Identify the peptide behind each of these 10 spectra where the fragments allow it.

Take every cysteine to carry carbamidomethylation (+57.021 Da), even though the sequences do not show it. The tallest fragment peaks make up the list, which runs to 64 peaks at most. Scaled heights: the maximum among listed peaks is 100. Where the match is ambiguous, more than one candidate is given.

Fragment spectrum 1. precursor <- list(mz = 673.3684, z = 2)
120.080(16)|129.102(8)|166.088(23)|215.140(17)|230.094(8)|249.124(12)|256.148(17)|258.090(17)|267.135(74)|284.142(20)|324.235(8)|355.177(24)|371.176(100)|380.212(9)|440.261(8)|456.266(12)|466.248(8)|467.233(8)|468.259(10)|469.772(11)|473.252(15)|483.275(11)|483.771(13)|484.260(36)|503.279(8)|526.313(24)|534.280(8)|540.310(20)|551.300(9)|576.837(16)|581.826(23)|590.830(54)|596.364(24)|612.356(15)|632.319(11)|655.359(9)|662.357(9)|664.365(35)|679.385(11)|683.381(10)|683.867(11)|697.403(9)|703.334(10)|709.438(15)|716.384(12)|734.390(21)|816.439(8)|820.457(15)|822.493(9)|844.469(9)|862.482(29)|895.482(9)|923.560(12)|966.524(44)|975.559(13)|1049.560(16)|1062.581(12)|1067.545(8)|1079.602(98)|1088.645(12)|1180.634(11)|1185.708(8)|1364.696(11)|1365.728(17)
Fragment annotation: nothing assigned
Peptide: none found

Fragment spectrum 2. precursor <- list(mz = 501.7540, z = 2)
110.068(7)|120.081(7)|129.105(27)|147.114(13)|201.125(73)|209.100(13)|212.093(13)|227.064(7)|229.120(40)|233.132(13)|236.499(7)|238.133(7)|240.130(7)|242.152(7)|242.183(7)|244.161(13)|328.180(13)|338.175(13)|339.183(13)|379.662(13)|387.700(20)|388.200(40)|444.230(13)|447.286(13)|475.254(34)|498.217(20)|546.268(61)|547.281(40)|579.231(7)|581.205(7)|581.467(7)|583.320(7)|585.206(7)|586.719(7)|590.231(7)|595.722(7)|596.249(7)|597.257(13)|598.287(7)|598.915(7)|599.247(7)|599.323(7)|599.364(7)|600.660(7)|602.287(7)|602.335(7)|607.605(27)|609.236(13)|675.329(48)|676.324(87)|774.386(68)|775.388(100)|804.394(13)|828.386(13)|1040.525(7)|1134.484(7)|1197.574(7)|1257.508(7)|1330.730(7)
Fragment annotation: nothing assigned
Peptide: not identified

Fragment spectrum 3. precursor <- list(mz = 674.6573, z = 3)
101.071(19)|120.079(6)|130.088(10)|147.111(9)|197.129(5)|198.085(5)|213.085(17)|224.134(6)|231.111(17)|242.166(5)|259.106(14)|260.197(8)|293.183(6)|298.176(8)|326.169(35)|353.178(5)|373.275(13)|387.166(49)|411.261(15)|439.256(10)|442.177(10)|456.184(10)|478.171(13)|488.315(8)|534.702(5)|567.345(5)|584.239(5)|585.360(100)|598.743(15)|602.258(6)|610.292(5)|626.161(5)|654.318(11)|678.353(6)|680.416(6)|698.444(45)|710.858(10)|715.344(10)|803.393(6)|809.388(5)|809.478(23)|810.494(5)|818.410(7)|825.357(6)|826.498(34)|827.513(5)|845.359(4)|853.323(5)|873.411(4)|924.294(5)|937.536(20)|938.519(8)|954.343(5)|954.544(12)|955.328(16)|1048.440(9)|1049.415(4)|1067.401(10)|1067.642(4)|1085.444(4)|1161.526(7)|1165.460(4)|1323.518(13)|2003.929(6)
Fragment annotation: nothing assigned
Peptide: unassigned

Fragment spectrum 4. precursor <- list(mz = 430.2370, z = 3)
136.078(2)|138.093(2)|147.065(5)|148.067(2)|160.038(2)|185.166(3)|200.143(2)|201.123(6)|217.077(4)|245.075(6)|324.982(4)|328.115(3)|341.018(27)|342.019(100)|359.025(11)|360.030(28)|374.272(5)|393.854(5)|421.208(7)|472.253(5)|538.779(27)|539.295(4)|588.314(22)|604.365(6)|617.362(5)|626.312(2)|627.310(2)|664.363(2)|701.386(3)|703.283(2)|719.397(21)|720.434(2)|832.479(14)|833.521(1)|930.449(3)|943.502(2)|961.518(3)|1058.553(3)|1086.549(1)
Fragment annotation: 374.272 [y3], 604.365 [y5], 719.397 [y6], 832.479 [y7], 961.518 [y8], 538.779 [y9++], 588.314 [y10++], 701.386 [y6-H2O], 943.502 [y8-H2O], 472.253 [y8-H2O++], 1058.553 [y9-H2O], 185.166 [a2]
Peptide: IVDEIDTEKVK
Match probability: 0.99
Modified residues: none
Chemical formula: C56H97N13O21
Explained intensity: 32%

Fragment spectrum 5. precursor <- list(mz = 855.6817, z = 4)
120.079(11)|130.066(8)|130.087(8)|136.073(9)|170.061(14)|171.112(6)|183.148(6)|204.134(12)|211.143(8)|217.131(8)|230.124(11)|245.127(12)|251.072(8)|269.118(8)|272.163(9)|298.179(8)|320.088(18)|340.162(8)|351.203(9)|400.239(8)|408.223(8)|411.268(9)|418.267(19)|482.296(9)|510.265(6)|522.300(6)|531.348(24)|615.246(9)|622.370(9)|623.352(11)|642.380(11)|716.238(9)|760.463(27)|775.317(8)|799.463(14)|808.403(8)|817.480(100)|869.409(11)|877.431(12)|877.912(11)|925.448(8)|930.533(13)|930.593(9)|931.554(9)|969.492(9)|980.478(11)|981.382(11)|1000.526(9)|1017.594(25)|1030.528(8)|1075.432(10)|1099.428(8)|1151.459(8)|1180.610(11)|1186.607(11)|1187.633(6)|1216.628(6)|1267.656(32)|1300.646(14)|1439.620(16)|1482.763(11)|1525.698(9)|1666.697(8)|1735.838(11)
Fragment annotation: nothing assigned
Peptide: not identified

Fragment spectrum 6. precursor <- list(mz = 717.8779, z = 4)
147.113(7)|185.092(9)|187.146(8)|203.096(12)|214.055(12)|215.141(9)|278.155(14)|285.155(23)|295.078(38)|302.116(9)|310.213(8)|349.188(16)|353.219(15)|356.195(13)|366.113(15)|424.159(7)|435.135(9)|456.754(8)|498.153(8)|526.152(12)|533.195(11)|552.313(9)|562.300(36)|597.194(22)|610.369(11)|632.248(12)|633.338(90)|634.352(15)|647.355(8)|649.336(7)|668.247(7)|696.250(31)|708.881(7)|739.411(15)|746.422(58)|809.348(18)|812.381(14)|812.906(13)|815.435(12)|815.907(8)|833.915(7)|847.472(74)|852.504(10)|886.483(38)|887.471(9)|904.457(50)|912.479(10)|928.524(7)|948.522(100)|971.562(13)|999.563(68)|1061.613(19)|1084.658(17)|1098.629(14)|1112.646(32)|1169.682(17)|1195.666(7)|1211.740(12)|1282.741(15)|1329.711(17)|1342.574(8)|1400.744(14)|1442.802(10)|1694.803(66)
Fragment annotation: nothing assigned
Peptide: unidentified

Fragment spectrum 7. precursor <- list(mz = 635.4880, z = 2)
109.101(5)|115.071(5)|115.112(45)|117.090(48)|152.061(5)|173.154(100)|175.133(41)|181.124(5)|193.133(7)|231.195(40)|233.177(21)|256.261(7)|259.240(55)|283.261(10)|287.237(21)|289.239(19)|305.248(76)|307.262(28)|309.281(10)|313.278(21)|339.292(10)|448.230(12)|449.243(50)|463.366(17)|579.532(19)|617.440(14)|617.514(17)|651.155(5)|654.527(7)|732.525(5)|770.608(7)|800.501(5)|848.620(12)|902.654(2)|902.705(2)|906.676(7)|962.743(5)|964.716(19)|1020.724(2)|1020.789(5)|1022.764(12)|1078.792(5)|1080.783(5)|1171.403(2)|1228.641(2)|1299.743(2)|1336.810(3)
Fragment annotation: nothing assigned
Peptide: unassigned

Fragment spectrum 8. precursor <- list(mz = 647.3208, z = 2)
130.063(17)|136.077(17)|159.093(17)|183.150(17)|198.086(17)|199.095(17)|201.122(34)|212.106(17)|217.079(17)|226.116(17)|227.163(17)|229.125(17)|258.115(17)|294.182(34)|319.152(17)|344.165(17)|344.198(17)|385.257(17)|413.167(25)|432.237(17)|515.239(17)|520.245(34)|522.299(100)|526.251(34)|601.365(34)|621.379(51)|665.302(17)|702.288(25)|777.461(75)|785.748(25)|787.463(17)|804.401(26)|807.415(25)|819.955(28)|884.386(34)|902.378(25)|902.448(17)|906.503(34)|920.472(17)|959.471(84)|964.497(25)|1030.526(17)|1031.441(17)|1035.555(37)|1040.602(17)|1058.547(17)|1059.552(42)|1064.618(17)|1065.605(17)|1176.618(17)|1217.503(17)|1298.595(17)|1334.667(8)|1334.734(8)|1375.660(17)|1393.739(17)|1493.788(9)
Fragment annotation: nothing assigned
Peptide: none found

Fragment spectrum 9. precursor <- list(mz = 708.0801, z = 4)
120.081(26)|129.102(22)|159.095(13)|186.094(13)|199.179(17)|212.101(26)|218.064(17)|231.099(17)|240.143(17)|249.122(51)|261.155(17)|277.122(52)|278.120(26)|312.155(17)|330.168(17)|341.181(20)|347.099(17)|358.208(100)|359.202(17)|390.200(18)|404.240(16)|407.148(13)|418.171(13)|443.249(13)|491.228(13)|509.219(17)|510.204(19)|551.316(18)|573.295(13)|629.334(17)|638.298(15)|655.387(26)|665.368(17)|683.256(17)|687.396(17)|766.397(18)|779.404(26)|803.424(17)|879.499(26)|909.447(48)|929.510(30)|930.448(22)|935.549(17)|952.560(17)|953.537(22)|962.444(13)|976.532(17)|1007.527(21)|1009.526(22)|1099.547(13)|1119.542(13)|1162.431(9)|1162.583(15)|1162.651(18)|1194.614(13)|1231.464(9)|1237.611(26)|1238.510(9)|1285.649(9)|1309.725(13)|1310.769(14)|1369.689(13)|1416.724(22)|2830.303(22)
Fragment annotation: 261.155 [y2], 390.200 [y3], 1007.527 [y8], 930.448 [y15++], 249.122 [b2], 129.102 [y1-H2O], 120.081 [imm(F)]
Peptide: TFVSYM[Oxidation]PQFQTCSTQTQKIM[Oxidation]ENK
Match probability: 0.60
Also possible: none of these, probability 0.40

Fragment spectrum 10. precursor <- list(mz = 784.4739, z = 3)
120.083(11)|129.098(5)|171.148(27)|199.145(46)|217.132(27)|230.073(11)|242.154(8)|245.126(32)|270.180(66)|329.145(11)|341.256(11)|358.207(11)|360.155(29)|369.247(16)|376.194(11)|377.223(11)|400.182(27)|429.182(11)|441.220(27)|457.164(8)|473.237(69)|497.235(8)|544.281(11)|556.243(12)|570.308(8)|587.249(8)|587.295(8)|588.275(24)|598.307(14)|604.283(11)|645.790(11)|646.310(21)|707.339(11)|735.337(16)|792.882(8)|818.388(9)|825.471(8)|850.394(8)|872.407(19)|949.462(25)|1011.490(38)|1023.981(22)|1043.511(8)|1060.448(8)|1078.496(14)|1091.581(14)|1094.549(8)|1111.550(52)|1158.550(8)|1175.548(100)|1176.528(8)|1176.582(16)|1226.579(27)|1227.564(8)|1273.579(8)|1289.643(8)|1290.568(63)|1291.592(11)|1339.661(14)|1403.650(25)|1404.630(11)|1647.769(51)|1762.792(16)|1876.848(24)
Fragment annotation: nothing assigned
Peptide: unassigned

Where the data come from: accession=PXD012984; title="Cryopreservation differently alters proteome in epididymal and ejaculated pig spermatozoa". The sample comes from Sus scrofa domesticus. The study compares the proteome of fresh and frozen-thawed boar spermatozoa taken from the cauda epididymis and from the ejaculate of the same boars, which differ in how well they survive freezing. Four sperm sources (fresh and frozen-thawed, epididymal and ejaculated) were quantified by SWATH with three technical replicates each. Experimental condition: material: spermatozoa. The digestion used trypsin. Instrument used: TripleTOF 5600.